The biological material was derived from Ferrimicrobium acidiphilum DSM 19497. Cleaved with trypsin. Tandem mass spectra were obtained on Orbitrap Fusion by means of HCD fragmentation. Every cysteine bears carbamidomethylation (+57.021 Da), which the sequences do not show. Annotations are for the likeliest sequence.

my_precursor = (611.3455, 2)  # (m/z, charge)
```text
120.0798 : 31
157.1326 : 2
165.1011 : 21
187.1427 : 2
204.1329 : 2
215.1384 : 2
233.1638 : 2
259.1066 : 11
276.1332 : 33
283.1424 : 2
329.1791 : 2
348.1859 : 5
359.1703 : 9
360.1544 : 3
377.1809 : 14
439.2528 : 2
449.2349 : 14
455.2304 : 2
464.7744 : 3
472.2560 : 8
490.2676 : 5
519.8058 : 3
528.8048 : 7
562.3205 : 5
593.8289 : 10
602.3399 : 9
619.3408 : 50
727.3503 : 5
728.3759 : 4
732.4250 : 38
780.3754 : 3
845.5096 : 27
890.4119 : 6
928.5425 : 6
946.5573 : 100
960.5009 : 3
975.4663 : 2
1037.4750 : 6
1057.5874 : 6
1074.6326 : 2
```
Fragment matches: {"y2 +GK": 204.13, "y4 +GS": 348.19, "y5 +T": 449.23, "y6 +I": 562.32, "y7 +G": 619.34, "y8 +L": 732.43, "y9 +L": 845.51, "y10 +T": 946.56, "b2 +FQ": 276.13, "b3 +T": 377.18, "b4 +L": 490.27, "y10-H2O": 928.54, "y10-H2O(2+)": 464.77, "y11-H2O(2+)": 528.80, "b2-NH3": 259.11, "b3-H2O": 359.17, "b3-NH3": 360.15, "b4-H2O": 472.26, "precursor-H2O(2+)": 602.34, "int TL-CO": 187.14, "int TL": 215.14, "int GITG": 329.18, "F immonium": 120.08}
Possible sequences: {"FQTLLGITGSGK": 0.99}
Modified residues: none
Chemical formula: C55H92N14O17
Precursor error: -0.0 ppm
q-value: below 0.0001
Protein match: UvrABC system protein B (uvrB2, A0A0D8FUI3)
Position in protein: 33-44
Measured neutral mass: 1220.676 Da